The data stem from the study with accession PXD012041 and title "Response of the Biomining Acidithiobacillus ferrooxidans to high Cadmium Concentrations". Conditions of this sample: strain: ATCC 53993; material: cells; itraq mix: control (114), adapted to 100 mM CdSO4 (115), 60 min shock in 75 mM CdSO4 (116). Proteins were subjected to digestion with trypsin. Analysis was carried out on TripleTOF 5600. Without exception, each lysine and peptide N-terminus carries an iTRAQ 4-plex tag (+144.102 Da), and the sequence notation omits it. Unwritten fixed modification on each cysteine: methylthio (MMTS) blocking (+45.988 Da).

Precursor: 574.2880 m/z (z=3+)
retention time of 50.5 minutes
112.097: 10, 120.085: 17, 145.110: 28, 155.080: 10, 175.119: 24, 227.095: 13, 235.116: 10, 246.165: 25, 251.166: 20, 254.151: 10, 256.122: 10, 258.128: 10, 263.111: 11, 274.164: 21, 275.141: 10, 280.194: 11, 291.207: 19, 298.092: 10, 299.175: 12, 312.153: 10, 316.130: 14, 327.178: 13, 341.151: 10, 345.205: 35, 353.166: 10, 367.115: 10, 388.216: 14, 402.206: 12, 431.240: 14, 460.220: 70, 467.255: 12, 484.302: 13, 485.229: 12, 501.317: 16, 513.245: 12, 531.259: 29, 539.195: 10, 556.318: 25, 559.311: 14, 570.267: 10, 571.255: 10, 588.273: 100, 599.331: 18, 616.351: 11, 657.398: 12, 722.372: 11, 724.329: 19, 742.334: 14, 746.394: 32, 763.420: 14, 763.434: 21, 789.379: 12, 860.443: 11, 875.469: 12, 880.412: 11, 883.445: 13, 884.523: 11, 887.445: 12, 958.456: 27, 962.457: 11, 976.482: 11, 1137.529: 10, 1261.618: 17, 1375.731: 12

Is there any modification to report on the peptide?
No, there is none to report.

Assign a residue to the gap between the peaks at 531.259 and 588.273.
The residue matching the gap of 57.014 is glycine (G), residue mass 57.021.

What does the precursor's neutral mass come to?
The calculation (m/z − 1.00728) × 3 returns 1719.842 Da.

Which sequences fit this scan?
EADAGPGTDFDAVRR - 99%

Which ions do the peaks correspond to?
145.110,intact tag
155.080,int GP
175.119,y1
251.166,y4²⁺
327.178,b2-H2O
460.220,b3
484.302,y4-NH3
501.317,y4
513.245,b4-H2O
531.259,b4
570.267,b5-H2O
588.273,b5
599.331,y5-NH3
616.351,y5
724.329,b7-H2O
742.334,b7
746.394,y6-NH3
763.420,y6
860.443,y7-H2O
962.457,y8-NH3
1261.618,y12